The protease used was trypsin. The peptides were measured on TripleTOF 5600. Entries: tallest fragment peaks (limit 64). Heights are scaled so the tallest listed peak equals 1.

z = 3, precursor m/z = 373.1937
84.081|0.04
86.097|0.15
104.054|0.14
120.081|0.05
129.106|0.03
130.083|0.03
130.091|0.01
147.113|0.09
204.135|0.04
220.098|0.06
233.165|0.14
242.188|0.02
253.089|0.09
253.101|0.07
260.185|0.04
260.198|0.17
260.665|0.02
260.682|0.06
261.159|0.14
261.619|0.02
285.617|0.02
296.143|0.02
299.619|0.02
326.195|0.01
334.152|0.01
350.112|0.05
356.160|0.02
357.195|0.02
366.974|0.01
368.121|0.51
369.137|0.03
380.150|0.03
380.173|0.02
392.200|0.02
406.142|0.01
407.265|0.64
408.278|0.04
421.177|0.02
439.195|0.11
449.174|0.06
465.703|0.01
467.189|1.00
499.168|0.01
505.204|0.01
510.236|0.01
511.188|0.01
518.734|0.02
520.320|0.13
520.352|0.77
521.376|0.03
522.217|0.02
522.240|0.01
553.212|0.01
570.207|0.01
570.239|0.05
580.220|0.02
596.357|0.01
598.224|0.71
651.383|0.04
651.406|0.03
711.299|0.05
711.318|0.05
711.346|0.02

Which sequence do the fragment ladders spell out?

Precursor record: m/z 373.1937 | charge 3+ | neutral mass 1116.559 Da.

With water plus a proton (19.018) as the starting point, the y ladder from the C-terminus reads:
y1 147.113: +128.095 = K
y2 260.198: +113.085 = L/I
y3 407.265: +147.067 = F
y4 520.352: +113.087 = L/I
y5 651.383: +131.031 = M
From the final y ion to the full peptide (MH+): 466.18 = a gap, left open

b series from the N-terminal end, starting value H+ (1.007):
b2 253.089: +252.082 = a gap (could be D + H, in either order)
b3 368.121: +115.032 = D
b4 467.189: +99.068 = V
b5 598.224: +131.035 = M
b6 711.318: +113.094 = L/I
Delta (MH+ - H2O - last b): 388.24 = a gap, left open

The steps fix <gap 252.082>DVMLFLK, where a mass stands for residues that they leave open. L = Leu or Ile.

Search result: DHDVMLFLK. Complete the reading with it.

252.082 Da is DH, whose residues add up to 252.086.
The whole peptide comes to 1116.564 Da, against 1116.559 measured.

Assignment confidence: 0.99
Ion assignments:
* 467.189 = b4
* 520.352 = y4
* 598.224 = b5
* 407.265 = y3
* 368.121 = b3
* 260.198 = y2
* 86.097 = imm. L/I
* 104.054 = imm. M
* 261.159 = LF internal
* 233.165 = LF-CO internal
* 439.195 = a4
* 253.089 = b2
* 147.113 = y1
* 260.682 = y4++
* 449.174 = b4-H2O
* 120.081 = imm. F
* 350.112 = b3-H2O
* 711.318 = b6
* 651.383 = y5
* 204.135 = y3++
* 84.081 = imm. K-NH3
* 242.188 = y2-H2O
* 356.160 = b6++
* 580.220 = b5-H2O
* 299.619 = b5++
* 392.200 = MLF internal
* 326.195 = y5++